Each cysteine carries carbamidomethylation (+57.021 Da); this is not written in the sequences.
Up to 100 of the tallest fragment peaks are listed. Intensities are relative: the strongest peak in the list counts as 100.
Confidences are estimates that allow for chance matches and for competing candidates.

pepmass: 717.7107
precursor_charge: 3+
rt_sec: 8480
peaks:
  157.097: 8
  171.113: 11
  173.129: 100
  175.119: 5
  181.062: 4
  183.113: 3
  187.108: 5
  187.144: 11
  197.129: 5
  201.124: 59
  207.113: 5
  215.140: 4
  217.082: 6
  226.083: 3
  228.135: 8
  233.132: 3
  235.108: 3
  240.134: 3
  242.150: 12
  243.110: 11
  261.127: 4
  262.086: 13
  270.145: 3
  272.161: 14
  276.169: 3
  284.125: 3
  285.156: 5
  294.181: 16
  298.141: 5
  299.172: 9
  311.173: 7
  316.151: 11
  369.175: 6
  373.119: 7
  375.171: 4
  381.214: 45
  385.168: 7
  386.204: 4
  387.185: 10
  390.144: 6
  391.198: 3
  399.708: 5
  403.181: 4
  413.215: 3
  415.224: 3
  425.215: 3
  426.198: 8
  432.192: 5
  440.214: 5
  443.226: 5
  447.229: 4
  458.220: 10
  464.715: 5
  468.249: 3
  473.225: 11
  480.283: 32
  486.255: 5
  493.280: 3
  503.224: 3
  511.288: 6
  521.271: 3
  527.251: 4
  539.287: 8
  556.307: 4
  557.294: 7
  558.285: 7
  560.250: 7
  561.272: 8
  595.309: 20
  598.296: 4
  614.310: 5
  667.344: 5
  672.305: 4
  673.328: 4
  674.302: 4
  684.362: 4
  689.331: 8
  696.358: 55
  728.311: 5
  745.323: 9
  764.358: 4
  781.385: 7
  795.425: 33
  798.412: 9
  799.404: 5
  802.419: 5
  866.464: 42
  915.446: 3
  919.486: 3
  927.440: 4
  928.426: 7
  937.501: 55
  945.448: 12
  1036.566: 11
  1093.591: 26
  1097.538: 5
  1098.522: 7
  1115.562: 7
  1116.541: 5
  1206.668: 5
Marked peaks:
173.129 a2
201.124 b2
696.358 y6
937.501 y9
381.214 y3
866.464 y8
795.425 y7
480.283 y4
1093.591 y11
595.309 y5
294.181 y2
272.161 b3
262.086 int. NM[Oxidation]
242.150 int. LQ
945.448 b9
171.113 int. GL
316.151 int. VTD
243.110 int. QN
1036.566 y10
387.185 int. AVTD
798.412 b8
299.172 int. LAN
539.287 b6-NH3
228.135 int. GVA
426.198 b5-NH3
157.097 int. GV
781.385 b8-NH3
928.426 b9-NH3
1115.562 b11
1098.522 b11-NH3
217.082 int. TD
390.144 int. QNM[Oxidation]
369.175 b4-NH3
298.141 int. VTD-H2O
667.344 b7-NH3
207.113 int. SF-CO
187.108 int. VS
443.226 b5
1097.538 b11-H2O
432.192 int. NM[Oxidation]LG
1206.668 y12
285.156 int. NGL
261.127 int. M[Oxidation]L
386.204 b4
556.307 b6
403.181 int. TDVS
927.440 b9-H2O
684.362 b7
375.171 int. NM[Oxidation]L
919.486 y9-H2O
413.215 int. NGLQ
183.113 b2-H2O
235.108 int. SF
233.132 int. M[Oxidation]L-CO
276.169 y2-H2O
425.215 b5-H2O
Rank 1: SLANGLQNM[Oxidation]LGVAAVTDVSFK [confident, 99%]
Elemental formula: C93H155N25O31S
Cleavages seen: 18 of 20
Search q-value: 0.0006
Protein's organism: Caenorhabditis elegans
Peptide ends: one end was not made by the enzyme
Order not shown by the fragments: S1-L2, F20-K21

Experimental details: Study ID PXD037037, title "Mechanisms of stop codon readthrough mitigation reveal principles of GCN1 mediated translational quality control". The study covers Caenorhabditis elegans and Homo sapiens. The sample was digested using trypsin. Spectra were recorded on Q Exactive HF using HCD fragmentation.